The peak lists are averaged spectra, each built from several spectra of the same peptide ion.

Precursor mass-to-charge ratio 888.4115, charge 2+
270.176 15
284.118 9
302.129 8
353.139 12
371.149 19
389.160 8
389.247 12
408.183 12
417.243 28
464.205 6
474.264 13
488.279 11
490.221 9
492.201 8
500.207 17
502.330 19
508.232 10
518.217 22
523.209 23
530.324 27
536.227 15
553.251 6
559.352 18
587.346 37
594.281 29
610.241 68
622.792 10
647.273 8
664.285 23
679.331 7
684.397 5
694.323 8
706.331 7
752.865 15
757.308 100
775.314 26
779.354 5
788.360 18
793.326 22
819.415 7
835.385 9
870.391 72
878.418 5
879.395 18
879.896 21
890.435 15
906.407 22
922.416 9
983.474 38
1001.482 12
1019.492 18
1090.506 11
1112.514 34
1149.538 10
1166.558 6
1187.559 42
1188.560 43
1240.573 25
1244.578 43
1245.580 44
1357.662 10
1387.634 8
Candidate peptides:
1. EATSFQELLFSDTC[Carbamidomethyl]K: almost certain
Elemental formula: C77H118N18O28S
Bonds covered: 11 of 14
Annotation: 284.12 b3-H2O; 302.13 b3; 371.15 b4-H2O; 389.16 b4; 408.18 y3; 464.21 TSFQ internal; 492.20 SFQE internal; 508.23 a5; 518.22 b5-H2O; 523.21 y4; 536.23 b5; 610.24 y5; 664.29 b6; 694.32 y11^2+; 757.31 y6; 775.31 b7-H2O; 779.35 y13-H2O^2+; 788.36 y13^2+; 793.33 b7; 870.39 y7; 878.42 a8; 879.40 parent-H2O^2+; 879.90 parent-H2O^2+ iso1; 906.41 b8; 983.47 y8; 1001.48 b9-H2O; 1019.49 b9; 1112.51 y9; 1149.54 b10-NH3; 1166.56 b10; 1240.57 y10; 1387.63 y11

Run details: Material from Zea mays was analysed. For these spectra the fragmentation method was CID.